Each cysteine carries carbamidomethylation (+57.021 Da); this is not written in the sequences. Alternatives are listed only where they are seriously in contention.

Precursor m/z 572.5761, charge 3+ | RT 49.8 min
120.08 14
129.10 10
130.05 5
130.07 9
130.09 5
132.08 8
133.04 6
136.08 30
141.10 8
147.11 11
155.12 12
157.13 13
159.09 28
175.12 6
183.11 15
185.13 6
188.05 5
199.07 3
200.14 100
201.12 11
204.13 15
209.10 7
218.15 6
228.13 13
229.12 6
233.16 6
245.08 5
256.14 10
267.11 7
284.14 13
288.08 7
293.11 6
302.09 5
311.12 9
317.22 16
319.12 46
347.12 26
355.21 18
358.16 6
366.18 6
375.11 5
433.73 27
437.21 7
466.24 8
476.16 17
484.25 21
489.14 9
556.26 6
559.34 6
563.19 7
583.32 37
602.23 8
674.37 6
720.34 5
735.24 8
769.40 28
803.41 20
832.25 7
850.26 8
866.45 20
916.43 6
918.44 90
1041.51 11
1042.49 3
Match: CWESGDDPWVEHAK
P(correct): 70%
Alternatives: CWESGDDPWVQ[Deamidated]HAK [20%]
More than one sequence is compatible with the scan.
Measured neutral mass: 1714.706 Da
Assignments, taking the likeliest candidate: 147.11 y1; 218.15 y2; 355.21 y3; 484.25 y4; 583.32 y5; 769.40 y6; 866.45 y7; 433.73 y7++; 347.12 b2; 476.16 b3; 563.19 b4; 735.24 b6; 850.26 b7; 129.10 y1-H2O; 130.09 y1-NH3; 200.14 y2-H2O; 201.12 y2-NH3; 466.24 y4-H2O; 832.25 b7-H2O; 133.04 a1; 319.12 a2; 288.08 GDD internal; 366.18 VEH internal; 375.11 SGDD internal; 437.21 VEHA internal; 720.34 PWVEHA internal; 159.09 Imm-W

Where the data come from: The specimen is from Homo sapiens. Experimental condition: strain: LoVo. The proteins had been digested by trypsin. The peptide ions were fragmented by HCD.